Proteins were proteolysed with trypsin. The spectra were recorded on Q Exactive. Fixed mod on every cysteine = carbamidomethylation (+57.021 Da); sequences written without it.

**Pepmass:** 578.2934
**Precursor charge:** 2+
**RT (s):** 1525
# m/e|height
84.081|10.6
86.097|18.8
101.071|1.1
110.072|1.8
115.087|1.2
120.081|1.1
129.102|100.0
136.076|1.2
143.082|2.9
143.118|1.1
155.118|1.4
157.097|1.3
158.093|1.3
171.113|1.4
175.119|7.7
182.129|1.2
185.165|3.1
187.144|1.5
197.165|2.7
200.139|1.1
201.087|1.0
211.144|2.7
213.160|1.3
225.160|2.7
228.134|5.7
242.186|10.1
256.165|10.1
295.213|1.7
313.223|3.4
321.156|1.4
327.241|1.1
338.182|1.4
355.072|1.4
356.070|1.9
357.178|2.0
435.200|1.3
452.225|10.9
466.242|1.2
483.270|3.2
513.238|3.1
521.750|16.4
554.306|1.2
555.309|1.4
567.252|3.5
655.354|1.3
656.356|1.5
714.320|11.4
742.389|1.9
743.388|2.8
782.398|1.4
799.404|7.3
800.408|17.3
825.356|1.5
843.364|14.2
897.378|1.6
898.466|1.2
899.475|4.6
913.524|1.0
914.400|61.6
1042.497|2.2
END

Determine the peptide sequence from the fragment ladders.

From precursor m/z 578.2934 and charge 2+, the neutral mass comes to 1154.572 Da.

y series read C-terminus first; origin at water plus a proton (19.018):
y1 175.119: +156.101 = R
y2 338.182: +163.063 = Y
y3 452.225: +114.043 = N
y4 567.252: +115.027 = D
y5 714.320: +147.068 = F
y6 843.364: +129.044 = E
y7 914.400: +71.036 = A
y8 1042.497: +128.097 = K
The last y ion falls 113.08 short of MH+, which corresponds to L/I

We read the b series from the N-terminus, starting from a proton (1.007):
b2 242.186: +241.179 = a gap (could be K + L/I, in either order)
b3 313.223: +71.037 = A

Calculated mass 1154.572 Da; matched peptide LKAEFDNYR. These steps cannot tell L from I.

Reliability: very strong
Annotated peaks: 914.400 [y(7)], 86.097 [L/I immonium], 521.750 [y(8)++], 843.364 [y(6)], 714.320 [y(5)], 452.225 [y(3)], 84.081 [K-NH3 immonium], 242.186 [b(2)], 175.119 [y(1)], 567.252 [y(4)], 313.223 [b(3)], 513.238 [y(8)-NH3++], 225.160 [b(2)-NH3], 1042.497 [y(8)], 295.213 [b(3)-H2O], 897.378 [y(7)-NH3], 825.356 [y(6)-H2O], 338.182 [y(2)], 321.156 [y(2)-NH3], 158.093 [y(1)-NH3], 435.200 [y(3)-NH3], 136.076 [Y immonium], 200.139 [internal KA], 120.081 [F immonium], 201.087 [internal AE]
Looks chimeric with: AALVGSTAPGGPR, charge 2, m/z 577.32; its peaks: 143.082 [b(2)], 256.165 [b(3)], 483.270 [y(5)], 554.306 [y(6)], 655.354 [y(7)], 742.389 [y(8)], 799.404 [y(9)]